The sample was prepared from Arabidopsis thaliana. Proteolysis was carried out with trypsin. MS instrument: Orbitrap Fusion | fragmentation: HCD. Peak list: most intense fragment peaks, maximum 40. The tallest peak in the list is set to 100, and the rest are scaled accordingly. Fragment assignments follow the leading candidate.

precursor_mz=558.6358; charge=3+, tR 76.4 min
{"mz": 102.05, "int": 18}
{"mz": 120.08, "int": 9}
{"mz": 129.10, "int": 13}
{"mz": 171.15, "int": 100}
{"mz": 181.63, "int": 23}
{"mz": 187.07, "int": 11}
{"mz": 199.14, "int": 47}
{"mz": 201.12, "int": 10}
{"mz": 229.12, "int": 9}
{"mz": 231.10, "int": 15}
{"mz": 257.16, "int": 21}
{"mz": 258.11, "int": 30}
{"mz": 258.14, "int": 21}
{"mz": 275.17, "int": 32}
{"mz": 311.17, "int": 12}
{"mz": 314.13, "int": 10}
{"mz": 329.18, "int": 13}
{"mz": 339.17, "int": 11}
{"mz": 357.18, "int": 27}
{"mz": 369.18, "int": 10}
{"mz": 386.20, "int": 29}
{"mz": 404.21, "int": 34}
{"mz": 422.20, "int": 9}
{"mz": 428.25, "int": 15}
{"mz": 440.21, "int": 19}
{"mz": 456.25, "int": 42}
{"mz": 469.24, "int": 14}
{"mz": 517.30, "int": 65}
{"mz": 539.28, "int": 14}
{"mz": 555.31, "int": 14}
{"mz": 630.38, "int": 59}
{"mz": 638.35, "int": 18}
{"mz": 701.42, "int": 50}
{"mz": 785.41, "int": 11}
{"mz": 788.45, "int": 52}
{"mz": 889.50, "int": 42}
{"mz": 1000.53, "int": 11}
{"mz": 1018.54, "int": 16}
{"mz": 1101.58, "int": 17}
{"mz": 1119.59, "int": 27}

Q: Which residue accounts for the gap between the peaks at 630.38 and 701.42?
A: gap=71.04; residue=alanine (A); residue mass=71.04

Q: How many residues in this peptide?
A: Residue count: 16.

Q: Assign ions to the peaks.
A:
275.17	y2 +QK
404.21	y3 +E
517.30	y4 +L
630.38	y5 +L
701.42	y6 +A
788.45	y7 +S
889.50	y8 +T
1018.54	y9 +E
1119.59	y10 +T
199.14	b2 +VV
456.25	b5 +EGA
555.31	b6 +V
785.41	b8 +TE
129.10	y1-H2O
257.16	y2-H2O
258.14	y2-NH3
386.20	y3-H2O
1000.53	y9-H2O
1101.58	y10-H2O
638.35	b7-H2O
171.15	a2
428.25	a5
187.07	internal EG
201.12	internal VT
229.12	internal VE
231.10	internal TE
258.11	internal EQ
329.18	internal GAVT
357.18	internal VEGA
102.05	E immonium

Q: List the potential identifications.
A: VVEGAVTETSALLEQK 99%

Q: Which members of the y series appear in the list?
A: y2, y3, y4, y5, y6, y7, y8, y9 and y10.

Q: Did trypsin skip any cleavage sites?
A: Zero missed sites.